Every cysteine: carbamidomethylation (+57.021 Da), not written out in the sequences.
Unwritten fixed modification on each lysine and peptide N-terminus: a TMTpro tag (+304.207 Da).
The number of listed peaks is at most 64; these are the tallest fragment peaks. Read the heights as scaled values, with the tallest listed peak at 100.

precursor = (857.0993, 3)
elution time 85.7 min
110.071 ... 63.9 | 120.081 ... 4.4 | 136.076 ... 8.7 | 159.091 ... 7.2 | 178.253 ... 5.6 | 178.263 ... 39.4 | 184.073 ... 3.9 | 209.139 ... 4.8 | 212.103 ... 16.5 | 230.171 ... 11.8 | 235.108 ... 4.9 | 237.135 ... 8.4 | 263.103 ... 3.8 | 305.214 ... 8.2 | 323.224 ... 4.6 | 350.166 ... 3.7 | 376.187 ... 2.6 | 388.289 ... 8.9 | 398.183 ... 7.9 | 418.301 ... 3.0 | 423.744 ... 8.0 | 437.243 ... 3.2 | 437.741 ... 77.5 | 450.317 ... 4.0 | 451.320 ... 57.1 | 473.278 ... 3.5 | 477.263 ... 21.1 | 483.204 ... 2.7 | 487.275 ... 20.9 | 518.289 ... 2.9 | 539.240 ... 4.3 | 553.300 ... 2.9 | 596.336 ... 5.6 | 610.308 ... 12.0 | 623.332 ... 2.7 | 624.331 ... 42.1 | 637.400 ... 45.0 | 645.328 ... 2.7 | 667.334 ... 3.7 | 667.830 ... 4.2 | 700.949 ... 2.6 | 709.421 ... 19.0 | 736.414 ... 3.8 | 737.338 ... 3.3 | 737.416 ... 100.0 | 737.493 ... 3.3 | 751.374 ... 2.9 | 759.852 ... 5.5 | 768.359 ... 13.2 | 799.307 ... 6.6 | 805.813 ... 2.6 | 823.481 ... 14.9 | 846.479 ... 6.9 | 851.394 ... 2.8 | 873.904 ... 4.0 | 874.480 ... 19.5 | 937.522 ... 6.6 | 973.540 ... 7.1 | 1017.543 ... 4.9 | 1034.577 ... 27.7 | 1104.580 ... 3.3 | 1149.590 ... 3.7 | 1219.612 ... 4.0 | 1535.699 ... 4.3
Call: GDFIHVMDNSDPNWWK (99%)
Chemical formula: C105[13C]14H171N25[15N]4O32S
Monoisotopic mass: 2568.2717 Da
Precursor mass error: +1.7 ppm
Cleavages seen: 13 of 15
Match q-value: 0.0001
Source protein: Growth factor receptor-bound protein 2 (Grb2, Q60631)
Protein's organism: Mus musculus
Peak labels: b4 = 737.416, b5++ = 437.741, H immonium = 110.071, y1 = 451.320, y2 = 637.400, b3 = 624.331, y5 = 1034.577, b2 = 477.263, b6++ = 487.275, b5 = 874.480, a4 = 709.421, internal PN = 212.103, y3 = 823.481, b11++ = 768.359, b8++ = 610.308, internal HV = 237.135, cleaved tag = 305.214, internal PNW = 398.183, W immonium = 159.091, b6 = 973.540, a5 = 846.479, y4 = 937.522, a3 = 596.336, b11-NH3++ = 759.852, internal DF-CO = 235.108, y5-NH3 = 1017.543, internal HV-CO = 209.139, F immonium = 120.081, b9++ isotope = 667.830, b8 = 1219.612, b13++ = 873.904, internal DF = 263.103, b9++ = 667.334, b7 = 1104.580, internal HVMD = 483.204, internal DFI = 376.187

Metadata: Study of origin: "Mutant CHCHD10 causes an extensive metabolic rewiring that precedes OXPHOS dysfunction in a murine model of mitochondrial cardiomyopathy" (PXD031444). The biological material was derived from Mus musculus. Recorded for this sample: material: heart. Peptides were produced with trypsin as the protease. Instrument: Orbitrap Fusion Lumos; fragmentation: HCD.